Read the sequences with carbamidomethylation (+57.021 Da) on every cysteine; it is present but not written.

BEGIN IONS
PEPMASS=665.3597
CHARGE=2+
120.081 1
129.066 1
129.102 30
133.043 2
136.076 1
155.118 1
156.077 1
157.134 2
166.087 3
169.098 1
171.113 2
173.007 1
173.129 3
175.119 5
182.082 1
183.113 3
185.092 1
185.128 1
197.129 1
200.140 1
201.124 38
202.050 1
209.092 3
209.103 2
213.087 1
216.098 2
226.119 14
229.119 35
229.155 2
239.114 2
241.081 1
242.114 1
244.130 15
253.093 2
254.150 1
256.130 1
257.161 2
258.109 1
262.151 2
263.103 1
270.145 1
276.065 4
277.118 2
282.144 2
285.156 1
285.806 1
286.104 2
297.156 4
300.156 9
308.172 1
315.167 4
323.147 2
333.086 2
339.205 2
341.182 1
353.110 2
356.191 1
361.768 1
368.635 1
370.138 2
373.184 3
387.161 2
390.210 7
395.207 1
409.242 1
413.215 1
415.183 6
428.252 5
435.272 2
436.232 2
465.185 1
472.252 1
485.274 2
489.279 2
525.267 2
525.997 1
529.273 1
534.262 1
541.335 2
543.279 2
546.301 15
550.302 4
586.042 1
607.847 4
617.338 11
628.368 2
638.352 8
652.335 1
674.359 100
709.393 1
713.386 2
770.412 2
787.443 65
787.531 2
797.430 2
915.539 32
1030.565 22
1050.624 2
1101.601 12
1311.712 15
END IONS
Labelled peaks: 175.119 [y1 +R], 262.151 [y2 +S], 390.210 [y4 +GA], 489.279 [y5 +V], 546.301 [y6 +G], 617.338 [y7 +A], 674.359 [y8 +G], 787.443 [y9 +L], 915.539 [y10 +K], 1030.565 [y11 +D], 1101.601 [y12 +A], 607.847 [y13²⁺ +L], 229.119 [b2 +DL], 300.156 [b3 +A], 415.183 [b4 +D], 543.279 [b5 +K], 713.386 [b7 +LG], 373.184 [y4-NH3], 472.252 [y5-NH3], 529.273 [y6-NH3], 770.412 [y9-NH3], 282.144 [b3-H2O], 525.267 [b5-H2O], 638.352 [b6-H2O], 201.124 [a2], 129.066 [GA internal], 157.134 [LA-CO internal], 171.113 [LG internal], 185.128 [LA internal], 216.098 [GAS internal], 244.130 [DK internal], 285.156 [GAGV internal], 315.167 [ADK internal], 428.252 [LADK internal]
Peptide call: DLADKLGAGVGASR - very strong
Precursor error: +0.0 ppm; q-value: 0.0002; Peptide ends: one end was not made by the enzyme

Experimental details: Sample: Caenorhabditis elegans. Recorded for this sample: strain: syp-4::ha(ie29); gfp::cosa-1(meIs8); genotype: HA-tagged SYP-4, GFP-tagged COSA-1; material: meiotic nuclei from germline; time: young adult (48 hours after L1); medium: peptone-enriched nematode growth medium with E. coli OP50; treatment: bait: anti-HA antibody (SYP-4::HA); extract: anti-HA immunoprecipitation, in-gel digestion. Cleaved with chymotrypsin.